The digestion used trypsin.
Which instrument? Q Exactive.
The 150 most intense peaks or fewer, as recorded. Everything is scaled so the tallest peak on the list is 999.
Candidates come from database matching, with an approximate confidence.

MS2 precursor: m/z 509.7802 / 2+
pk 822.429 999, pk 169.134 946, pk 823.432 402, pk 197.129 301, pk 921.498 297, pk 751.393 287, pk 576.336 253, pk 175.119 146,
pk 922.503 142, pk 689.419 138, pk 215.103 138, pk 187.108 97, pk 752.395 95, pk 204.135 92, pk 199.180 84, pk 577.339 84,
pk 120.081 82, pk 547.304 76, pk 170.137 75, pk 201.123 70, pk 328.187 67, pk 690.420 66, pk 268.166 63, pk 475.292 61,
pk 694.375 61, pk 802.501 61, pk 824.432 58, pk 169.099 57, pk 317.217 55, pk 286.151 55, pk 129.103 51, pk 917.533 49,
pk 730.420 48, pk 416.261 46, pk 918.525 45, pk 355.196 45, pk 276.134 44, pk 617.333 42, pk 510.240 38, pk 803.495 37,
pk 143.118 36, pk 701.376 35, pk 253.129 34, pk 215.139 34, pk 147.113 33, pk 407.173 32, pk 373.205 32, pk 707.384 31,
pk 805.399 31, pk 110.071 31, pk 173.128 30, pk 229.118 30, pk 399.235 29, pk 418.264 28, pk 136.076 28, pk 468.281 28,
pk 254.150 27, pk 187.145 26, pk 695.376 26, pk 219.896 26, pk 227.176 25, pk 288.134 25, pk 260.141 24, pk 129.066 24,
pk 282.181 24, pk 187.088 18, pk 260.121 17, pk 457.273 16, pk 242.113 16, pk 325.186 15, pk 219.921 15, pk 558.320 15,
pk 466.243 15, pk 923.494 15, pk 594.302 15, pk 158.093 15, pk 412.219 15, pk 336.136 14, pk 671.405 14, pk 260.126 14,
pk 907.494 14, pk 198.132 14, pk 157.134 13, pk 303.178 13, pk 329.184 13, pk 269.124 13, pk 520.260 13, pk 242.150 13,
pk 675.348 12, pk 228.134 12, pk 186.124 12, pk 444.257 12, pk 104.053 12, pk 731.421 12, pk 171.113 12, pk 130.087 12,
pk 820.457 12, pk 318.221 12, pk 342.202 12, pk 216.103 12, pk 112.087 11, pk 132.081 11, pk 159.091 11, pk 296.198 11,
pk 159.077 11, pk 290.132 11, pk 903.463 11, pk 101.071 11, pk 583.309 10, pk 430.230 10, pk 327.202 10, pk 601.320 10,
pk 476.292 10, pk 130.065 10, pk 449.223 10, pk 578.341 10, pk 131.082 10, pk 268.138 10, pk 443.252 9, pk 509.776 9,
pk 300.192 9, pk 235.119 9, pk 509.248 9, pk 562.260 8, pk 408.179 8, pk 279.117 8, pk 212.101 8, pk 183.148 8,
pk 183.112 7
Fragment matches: 175.12 is y1 +R, 303.18 is y2 +Q, 416.26 is y3 +L, 547.30 is y4 +M, 694.38 is y5 +F, 751.39 is y6 +G, 822.43 is y7 +A, 921.50 is y8 +V, 197.13 is b2 +PV, 268.17 is b3 +A, 325.19 is b4 +G, 158.09 is y1-NH3, 286.15 is y2-NH3, 399.24 is y3-NH3, 805.40 is y7-NH3, 169.13 is a2, 509.78 is p(2+), 129.07 is internal AG, 143.12 is internal VA-CO, 171.11 is internal VA, 228.13 is internal VAG, 242.15 is internal LQ, 276.13 is internal AGF, 279.12 is internal FM, 336.14 is internal GFM, 407.17 is internal AGFM, 449.22 is internal GFML, 520.26 is internal FMLQ, 101.07 is Q immonium, 104.05 is M immonium, 112.09 is R-NH3 immonium, 120.08 is F immonium, 170.14 is a2 iso1, 198.13 is b2 iso1, 408.18 is internal AGFM iso1, 695.38 is y5 iso1, 752.40 is y6 iso1, 823.43 is y7 iso1, 824.43 is y7 iso2, 922.50 is y8 iso1
Shortlist:
- PVAGFMLQR, very strong
Modified residues: none
Formula: C46H75N13O11S
Calculated monoisotopic mass: 1017.5430 Da
Matched intensity: 62%
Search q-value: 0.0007
Residues whose order the peaks leave open: none